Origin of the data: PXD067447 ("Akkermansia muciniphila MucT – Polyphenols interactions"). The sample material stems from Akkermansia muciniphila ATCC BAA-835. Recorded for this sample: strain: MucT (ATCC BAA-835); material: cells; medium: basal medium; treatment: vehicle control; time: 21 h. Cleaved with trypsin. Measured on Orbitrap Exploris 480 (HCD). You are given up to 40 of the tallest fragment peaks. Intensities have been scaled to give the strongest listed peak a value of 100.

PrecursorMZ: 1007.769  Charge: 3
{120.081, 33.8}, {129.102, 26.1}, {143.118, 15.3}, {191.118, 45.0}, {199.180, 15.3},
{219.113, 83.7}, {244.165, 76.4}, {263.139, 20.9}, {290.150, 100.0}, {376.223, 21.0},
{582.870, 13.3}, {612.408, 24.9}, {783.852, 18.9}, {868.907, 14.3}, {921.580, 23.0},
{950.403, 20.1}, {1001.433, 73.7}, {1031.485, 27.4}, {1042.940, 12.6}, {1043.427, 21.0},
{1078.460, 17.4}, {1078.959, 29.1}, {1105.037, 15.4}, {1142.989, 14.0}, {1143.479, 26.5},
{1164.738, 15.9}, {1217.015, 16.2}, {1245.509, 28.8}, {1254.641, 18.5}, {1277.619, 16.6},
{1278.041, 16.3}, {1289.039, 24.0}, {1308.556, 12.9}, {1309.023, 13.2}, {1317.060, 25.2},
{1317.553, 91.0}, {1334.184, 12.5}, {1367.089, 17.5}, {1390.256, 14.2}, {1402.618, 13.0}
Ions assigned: 1001.433 = y8; 1042.940 = y18(2+); 1078.460 = y19(2+); 1142.989 = y20(2+); 1317.060 = y24(2+); 219.113 = b2; 290.150 = b3; 1308.556 = y24-NH3(2+); 191.118 = a2; 120.081 = F immonium; 1078.959 = y19(2+) isotope
Sequences that fit: {"AFAVGSGFEAADMTGLEHNDPFYMQGCR": "good"}
Modified residues: none; Molecular formula: C131H189N35O42S3; Calculated mass: 3020.2891 Da; Intensity explained: 40%; Backbone bonds with an ion: 7 of 27; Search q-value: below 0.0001; Species: Akkermansia muciniphila; Measured neutral mass: 3020.285 Da